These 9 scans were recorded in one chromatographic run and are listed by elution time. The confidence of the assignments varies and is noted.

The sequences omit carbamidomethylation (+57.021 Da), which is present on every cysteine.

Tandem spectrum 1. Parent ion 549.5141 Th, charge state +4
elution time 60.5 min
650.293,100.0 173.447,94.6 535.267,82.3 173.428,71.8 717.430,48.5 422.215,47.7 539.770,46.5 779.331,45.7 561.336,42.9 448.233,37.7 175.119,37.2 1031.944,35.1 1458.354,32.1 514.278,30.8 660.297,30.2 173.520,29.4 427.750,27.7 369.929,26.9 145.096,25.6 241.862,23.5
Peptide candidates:
  HGVQILAHSTQNEEDSSWR isolated at M+1 (prob. 90%)
Molecular formula: C92H140N30O33; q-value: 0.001; Organism: Mus musculus
Peak identities: 175.119 -> y1 | 422.215 -> b4 | 448.233 -> y3 | 514.278 -> b10-NH3 2+ | 535.267 -> y4 | 650.293 -> y5 | 779.331 -> y6

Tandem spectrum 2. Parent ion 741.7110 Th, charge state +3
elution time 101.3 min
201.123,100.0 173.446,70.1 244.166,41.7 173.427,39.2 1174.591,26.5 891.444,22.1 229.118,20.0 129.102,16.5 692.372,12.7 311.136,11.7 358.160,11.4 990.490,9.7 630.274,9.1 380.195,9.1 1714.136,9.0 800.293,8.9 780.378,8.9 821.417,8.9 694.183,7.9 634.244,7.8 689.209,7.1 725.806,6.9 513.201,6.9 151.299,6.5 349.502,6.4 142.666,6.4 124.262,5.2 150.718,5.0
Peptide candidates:
  DIEAQLIHEPSVN(deam)GSSTTVPK (prob. 80%)
Peak identities: 129.102 -> y1-H2O | 201.123 -> a2 | 229.118 -> b2 | 244.166 -> y2 | 358.160 -> b3 | 380.195 -> y8-NH3 2+ | 891.444 -> y9 | 990.490 -> b19 2+ | 1174.591 -> y12

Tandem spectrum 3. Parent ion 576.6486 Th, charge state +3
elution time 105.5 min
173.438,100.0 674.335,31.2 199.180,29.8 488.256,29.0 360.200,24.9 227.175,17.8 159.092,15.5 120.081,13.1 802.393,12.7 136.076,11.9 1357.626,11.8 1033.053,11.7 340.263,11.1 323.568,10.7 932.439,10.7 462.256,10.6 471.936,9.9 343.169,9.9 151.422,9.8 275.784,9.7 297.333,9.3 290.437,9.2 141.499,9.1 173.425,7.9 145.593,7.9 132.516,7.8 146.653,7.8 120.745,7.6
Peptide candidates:
  LLLLQSQEQWQGQR isolated at M+1 (prob. 90%)
Molecular formula: C76H123N23O23; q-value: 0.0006; Organism: Mus musculus
Peak identities: 159.092 -> imm. W | 199.180 -> a2 | 227.175 -> b2 | 340.263 -> b3 | 343.169 -> y3-NH3 | 360.200 -> y3 | 488.256 -> y4 | 674.335 -> y5 | 802.393 -> y6

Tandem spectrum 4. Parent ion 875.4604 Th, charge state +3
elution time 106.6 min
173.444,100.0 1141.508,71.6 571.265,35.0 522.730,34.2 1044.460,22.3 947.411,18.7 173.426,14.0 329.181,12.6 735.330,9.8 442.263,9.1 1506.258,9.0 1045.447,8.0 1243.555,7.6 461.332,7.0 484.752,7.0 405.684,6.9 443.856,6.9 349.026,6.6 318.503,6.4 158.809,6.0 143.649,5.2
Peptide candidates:
  SLQLLKPSNLSSLTPPPDSDSSPSR isolated at M+1 (prob. 90%)
Molecular formula: C112H187N31O41; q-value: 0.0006
Peak identities: 329.181 -> b3 | 442.263 -> b4 | 522.730 -> y10 2+ | 571.265 -> y11 2+ | 735.330 -> y7 | 947.411 -> y9 | 1044.460 -> y10 | 1141.508 -> y11

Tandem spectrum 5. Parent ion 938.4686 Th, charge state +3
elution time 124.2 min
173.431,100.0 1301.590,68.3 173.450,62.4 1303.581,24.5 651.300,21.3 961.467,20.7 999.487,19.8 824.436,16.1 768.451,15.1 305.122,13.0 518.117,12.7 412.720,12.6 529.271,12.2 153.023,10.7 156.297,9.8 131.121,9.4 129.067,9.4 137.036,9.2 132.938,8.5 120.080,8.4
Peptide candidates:
  QQPTQAAVCTISILPQDGEQNGLMGR isolated at M+1 (prob. 60%)
Peak identities: 651.300 -> y12 2+ | 824.436 -> b8 | 961.467 -> y9 | 1301.590 -> y12

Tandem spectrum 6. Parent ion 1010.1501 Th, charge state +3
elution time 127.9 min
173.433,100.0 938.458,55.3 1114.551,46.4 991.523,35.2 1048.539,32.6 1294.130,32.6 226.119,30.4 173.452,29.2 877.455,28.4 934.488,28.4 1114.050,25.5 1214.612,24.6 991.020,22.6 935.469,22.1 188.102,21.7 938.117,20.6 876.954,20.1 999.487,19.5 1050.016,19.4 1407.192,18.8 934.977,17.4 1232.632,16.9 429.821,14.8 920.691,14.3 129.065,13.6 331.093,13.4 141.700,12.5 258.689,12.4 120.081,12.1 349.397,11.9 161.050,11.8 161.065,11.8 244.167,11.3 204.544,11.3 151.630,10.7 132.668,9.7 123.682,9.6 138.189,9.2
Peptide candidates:
  NTPQCSLMDLDGSFLSVARPQNYGQTK isolated at M+1 (prob. 60%)
Peak identities: 120.081 -> imm. F | 188.102 -> a2 | 876.954 -> y16 2+ | 877.455 -> y16 2+ isotope | 934.488 -> y17 2+ | 935.469 -> y8 | 991.020 -> y18 2+ | 991.523 -> y18 2+ isotope | 1048.539 -> y19 2+ | 1114.050 -> y20 2+ | 1114.551 -> y20 2+ isotope | 1294.130 -> y23 2+

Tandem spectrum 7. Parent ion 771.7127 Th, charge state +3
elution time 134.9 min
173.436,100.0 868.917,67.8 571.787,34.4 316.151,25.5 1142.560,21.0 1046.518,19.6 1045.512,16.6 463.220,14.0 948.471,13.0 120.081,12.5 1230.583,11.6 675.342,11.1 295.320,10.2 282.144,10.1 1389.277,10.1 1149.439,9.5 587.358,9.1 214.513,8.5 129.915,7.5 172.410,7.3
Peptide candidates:
  SDLFLPPSPESPPSWGDNLTR isolated at M+1 (prob. 90%)
Molecular formula: C104H154N26O34; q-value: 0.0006; Organism: Mus musculus
Peak identities: 120.081 -> imm. F | 282.144 -> internal-PPS | 316.151 -> b3 | 463.220 -> b4 | 571.787 -> y10 2+ | 675.342 -> y6 | 868.917 -> y16 2+ | 1045.512 -> y9 | 1046.518 -> y9 isotope | 1142.560 -> y10

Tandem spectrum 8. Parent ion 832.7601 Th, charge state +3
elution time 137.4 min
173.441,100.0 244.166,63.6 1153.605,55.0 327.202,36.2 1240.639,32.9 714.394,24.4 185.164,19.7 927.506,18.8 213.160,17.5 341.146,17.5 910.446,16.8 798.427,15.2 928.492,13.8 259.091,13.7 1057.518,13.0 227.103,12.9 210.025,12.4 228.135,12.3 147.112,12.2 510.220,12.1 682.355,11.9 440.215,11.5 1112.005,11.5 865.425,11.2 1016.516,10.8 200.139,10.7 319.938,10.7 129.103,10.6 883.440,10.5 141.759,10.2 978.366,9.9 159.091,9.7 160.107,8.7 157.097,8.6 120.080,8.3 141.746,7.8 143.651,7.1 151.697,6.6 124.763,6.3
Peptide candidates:
  VLNLSN(deam)GVEETVSPENVWNGIPK (prob. 90%)
Molecular formula: C110H174N28O38; Precursor mass error: +1.6 ppm; Organism: Mus musculus
Peak identities: 129.103 -> y1-H2O | 147.112 -> y1 | 157.097 -> internal-GV | 159.091 -> imm. W | 185.164 -> a2 | 200.139 -> internal-LN-CO | 213.160 -> b2 | 227.103 -> internal-PE | 228.135 -> internal-LN | 244.166 -> y2 | 259.091 -> internal-EE | 327.202 -> b3 | 341.146 -> internal-PEN | 440.215 -> internal-PENV | 714.394 -> y6 | 798.427 -> b8 | 910.446 -> b9-NH3 | 927.506 -> y8 | 1153.605 -> y10 | 1240.639 -> y11

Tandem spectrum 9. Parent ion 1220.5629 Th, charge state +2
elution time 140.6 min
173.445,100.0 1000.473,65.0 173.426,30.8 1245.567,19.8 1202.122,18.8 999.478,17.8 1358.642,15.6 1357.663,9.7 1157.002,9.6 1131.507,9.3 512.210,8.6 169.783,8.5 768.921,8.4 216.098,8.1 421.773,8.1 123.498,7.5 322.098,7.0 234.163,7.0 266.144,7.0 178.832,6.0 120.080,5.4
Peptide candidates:
  DQQSAFYEILNMPN(deam)LNEEQR (prob. 25%)
  DQQSAFYEILNMPNLN(deam)EEQR (prob. 25%)
  DQQSAFYEILNMPNLNEEQ(deam)R (prob. 5%)
Peak identities (top candidate): 120.080 -> imm. F | 216.098 -> a2 | 512.210 -> b5-H2O | 1000.473 -> y8 | 1131.507 -> y9 | 1245.567 -> y10 | 1358.642 -> y11

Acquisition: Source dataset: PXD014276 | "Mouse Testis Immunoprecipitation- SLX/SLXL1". Sample species: Mus musculus. Sample details: material: testis lysate; treatment: SLX/SLXL1 antibody immunoprecipitation. The enzyme used for digestion was trypsin. Precursor fragmentation: HCD.